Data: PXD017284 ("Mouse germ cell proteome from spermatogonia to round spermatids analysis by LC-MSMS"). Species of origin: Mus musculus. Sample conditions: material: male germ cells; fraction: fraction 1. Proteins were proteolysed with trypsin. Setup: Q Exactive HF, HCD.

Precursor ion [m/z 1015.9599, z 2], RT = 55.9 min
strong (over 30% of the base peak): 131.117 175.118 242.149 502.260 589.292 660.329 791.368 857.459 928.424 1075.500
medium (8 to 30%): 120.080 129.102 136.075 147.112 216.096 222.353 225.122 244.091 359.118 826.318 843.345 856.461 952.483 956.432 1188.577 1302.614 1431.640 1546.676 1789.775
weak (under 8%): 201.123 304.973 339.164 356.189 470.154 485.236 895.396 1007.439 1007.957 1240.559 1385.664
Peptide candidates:
1) LQNEDENIFHMASPTER - 99%
Calculated monoisotopic mass: 2029.9164 Da
Explained intensity: 76%
Backbone bonds with an ion: 12 of 16
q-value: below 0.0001
Observed mass: 2029.905 Da
Annotated peaks: 120.080 [immonium F]; 175.118 [y1]; 216.096 [internal NE-CO]; 225.122 [b2-NH3]; 242.149 [b2]; 244.091 [internal NE]; 339.164 [b3-NH3]; 356.189 [b3]; 359.118 [internal NED]; 485.236 [b4]; 502.260 [y4]; 589.292 [y5]; 660.329 [y6]; 791.368 [y7]; 826.318 [b7-NH3]; 843.345 [b7]; 895.396 [y15++]; 928.424 [y8]; 956.432 [b8]; 1007.439 [parent-NH3++]; 1075.500 [y9]; 1188.577 [y10]; 1240.559 [b10]; 1302.614 [y11]; 1546.676 [y13]; 1789.775 [y15]